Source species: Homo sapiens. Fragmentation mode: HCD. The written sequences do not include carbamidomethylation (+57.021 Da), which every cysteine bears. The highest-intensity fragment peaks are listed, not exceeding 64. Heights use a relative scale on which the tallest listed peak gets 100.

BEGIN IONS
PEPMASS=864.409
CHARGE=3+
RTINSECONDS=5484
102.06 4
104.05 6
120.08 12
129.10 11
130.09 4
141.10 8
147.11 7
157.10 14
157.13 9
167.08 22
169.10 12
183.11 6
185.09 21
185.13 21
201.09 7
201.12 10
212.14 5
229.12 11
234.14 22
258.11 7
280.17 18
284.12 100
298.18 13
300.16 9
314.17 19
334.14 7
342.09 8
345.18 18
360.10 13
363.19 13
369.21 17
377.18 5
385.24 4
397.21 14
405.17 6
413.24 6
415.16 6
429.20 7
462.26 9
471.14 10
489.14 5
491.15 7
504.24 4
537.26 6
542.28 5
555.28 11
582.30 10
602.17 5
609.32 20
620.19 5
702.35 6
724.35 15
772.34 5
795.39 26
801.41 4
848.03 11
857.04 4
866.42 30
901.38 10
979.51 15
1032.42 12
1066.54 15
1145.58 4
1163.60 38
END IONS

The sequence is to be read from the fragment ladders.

Taking the precursor at m/z 864.409 with its charge of 3+, we get a neutral mass of 2590.205 Da.

y series, C-terminal end first, starting from the mass of water plus a proton (19.018):
y1 147.11: +128.09 = K
y2 234.14: +87.03 = S
y3 363.19: +129.05 = E
y4 462.26: +99.07 = V
y5 609.32: +147.06 = F
y6 724.35: +115.03 = D
y7 795.39: +71.04 = A
y8 866.42: +71.03 = A
y9 979.51: +113.09 = L/I
y10 1066.54: +87.03 = S
y11 1163.60: +97.06 = P
End of the y ladder to MH+: 1427.61 = a gap, not read here

For the b series, read from the N-terminus and start from a proton (1.007):
b2 185.13: +184.12 = a gap consistent with A + L/I
b3 314.17: +129.04 = E
b4 413.24: +99.07 = V
b5 542.28: +129.04 = E
b7 772.34: +230.06 = a mass that would fit D + D
b8 901.38: +129.04 = E
b9 1032.42: +131.04 = M

Given the precursor mass, the b ion at 1032.42 and the y ion at 1163.60 break bonds that are 396.20 apart: a gap, not read here

What the steps support is [184.12 Da]EVE[230.06 Da]EM[396.20 Da]PSLAADFVESK; they leave the rest open. I and L are not distinguished.

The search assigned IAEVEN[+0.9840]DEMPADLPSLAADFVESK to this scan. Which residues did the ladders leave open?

The gap of 184.12 is IA, calculated 184.121.
The gap of 230.06 is N[+0.9840]D, calculated 230.054.
The gap of 396.20 is PADL, calculated 396.201.
Peptide mass: 2590.200 Da (calculated).

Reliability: secure, 99%
Annotated peaks:
102.06  imm(E)
104.05  imm(M)
120.08  imm(F)
129.10  y1-H2O
130.09  y1-NH3
141.10  PA-CO internal
147.11  y1
157.10  PS-CO internal
157.13  a2
167.08  PS-H2O internal
169.10  PA internal
183.11  SL-H2O internal
185.09  PS internal
185.13  b2
201.09  AE internal
201.12  SL internal
229.12  EV internal
234.14  y2
258.11  AAD internal
280.17  LPS-H2O internal
284.12  PAD internal
298.18  LPS internal
300.16  AEV internal
314.17  b3
334.14  ADF internal
342.09  EN[+0.9840]D-H2O internal
345.18  y3-H2O
360.10  EN[+0.9840]D internal
363.19  y3
369.21  PSLA internal
385.24  a4
397.21  PADL internal
413.24  b4
415.16  MPAD internal
429.20  AEVE internal
462.26  y4
489.14  EN[+0.9840]DE internal
491.15  N[+0.9840]DEM internal
542.28  b5
555.28  PSLAAD internal
582.30  y11 2+
609.32  y5
724.35  y6
772.34  b7
795.39  y7
866.42  y8
901.38  b8
979.51  y9
1032.42  b9
1066.54  y10
1145.58  y11-H2O
1163.60  y11